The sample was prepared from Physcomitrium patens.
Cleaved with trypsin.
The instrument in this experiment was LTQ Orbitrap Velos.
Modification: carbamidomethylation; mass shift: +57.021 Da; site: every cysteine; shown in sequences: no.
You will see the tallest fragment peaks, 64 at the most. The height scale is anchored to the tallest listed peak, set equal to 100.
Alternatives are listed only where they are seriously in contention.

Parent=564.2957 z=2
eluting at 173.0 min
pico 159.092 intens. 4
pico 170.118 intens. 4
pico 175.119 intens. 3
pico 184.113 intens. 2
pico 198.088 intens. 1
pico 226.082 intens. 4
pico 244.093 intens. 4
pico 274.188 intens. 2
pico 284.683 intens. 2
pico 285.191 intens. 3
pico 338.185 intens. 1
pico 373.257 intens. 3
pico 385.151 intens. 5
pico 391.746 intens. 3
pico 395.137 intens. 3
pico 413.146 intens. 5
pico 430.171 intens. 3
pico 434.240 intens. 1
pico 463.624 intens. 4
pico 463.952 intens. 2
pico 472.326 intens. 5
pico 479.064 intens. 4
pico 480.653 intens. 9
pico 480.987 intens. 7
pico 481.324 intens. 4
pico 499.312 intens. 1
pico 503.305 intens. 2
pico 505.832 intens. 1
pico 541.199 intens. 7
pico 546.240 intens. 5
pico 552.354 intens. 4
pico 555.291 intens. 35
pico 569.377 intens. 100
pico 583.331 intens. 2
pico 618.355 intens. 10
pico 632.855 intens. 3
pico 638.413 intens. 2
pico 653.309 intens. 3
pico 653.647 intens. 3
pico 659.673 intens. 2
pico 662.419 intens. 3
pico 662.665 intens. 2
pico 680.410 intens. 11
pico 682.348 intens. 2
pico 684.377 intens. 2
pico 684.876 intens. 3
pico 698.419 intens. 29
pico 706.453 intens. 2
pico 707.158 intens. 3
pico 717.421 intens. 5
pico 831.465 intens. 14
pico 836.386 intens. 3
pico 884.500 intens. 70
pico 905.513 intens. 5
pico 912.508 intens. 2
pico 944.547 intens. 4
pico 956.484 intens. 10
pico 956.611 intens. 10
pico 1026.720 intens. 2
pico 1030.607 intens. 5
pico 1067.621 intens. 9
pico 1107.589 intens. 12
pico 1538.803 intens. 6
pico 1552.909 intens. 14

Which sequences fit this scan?
QDWEPVVVR
Confidence: high, 99%

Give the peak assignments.
569.377 → y5
884.500 → y7
555.291 → parent-H2O++
698.419 → y6
680.410 → y6-H2O
541.199 → b4-H2O
413.146 → b3-NH3
472.326 → y4
226.082 → b2-H2O
159.092 → imm W
552.354 → y5-NH3
244.093 → b2
373.257 → y3
836.386 → b7-H2O
285.191 → y5++
175.119 → y1
430.171 → b3
274.188 → y2
434.240 → y7-NH3++

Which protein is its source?
HTH cro/C1-type domain-containing protein (LOC112285715, A9RY76), residues 6 to 14 (shared; other genes: 1).

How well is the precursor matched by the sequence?
The calculated m/z is 564.2958, so the error is -0.2 ppm.

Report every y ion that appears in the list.
y1, y2, y3, y4, y5, y6 and y7.